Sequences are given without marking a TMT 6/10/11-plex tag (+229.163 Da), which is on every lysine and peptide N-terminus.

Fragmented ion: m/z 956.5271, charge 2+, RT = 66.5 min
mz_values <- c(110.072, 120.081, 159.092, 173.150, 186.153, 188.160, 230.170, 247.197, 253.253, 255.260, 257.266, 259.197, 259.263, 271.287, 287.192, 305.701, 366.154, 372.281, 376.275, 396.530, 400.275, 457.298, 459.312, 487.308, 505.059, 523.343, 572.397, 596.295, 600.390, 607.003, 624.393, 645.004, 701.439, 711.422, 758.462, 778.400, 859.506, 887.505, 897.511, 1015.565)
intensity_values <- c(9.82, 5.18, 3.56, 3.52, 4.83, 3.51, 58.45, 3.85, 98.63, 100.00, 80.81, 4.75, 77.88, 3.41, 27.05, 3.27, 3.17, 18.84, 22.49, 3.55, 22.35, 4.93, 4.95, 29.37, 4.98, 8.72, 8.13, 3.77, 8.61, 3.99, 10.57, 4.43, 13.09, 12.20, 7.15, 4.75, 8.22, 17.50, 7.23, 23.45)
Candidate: GISLTGEQWSTFK
Conf.: 90%
Alternatives: none
Elemental formula: C82[13C]8H140N18[15N]2O25
Calculated monoisotopic mass: 1911.0508 Da
Precursor mass error: -5.8 ppm
Share of listed intensity explained: 43%
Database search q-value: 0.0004
Source protein: DEK-C domain-containing protein (KIW84_070700, A0A9D4ZUT0)
Taxon: Pisum sativum
Measured neutral mass: 1911.040 Da
Order not shown by the fragments: none
Peaks accounted for: 120.081 -> imm(F), 159.092 -> imm(W), 230.170 -> intact tag, 259.197 -> a1, 287.192 -> b1, 372.281 -> a2, 376.275 -> y1, 400.275 -> b2, 459.312 -> a3, 487.308 -> b3, 523.343 -> y2, 572.397 -> a4, 600.390 -> b4, 624.393 -> y3, 701.439 -> b5, 711.422 -> y4, 758.462 -> b6, 859.506 -> a7, 887.505 -> b7, 897.511 -> y5, 1015.565 -> b8

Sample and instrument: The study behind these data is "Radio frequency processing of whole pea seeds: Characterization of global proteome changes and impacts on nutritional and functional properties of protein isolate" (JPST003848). Derived from Lathyrus oleraceus subsp. oleraceus. Conditions of this sample: material: seed protein isolate. Peptides were produced with trypsin as the protease. MS used: Q Exactive.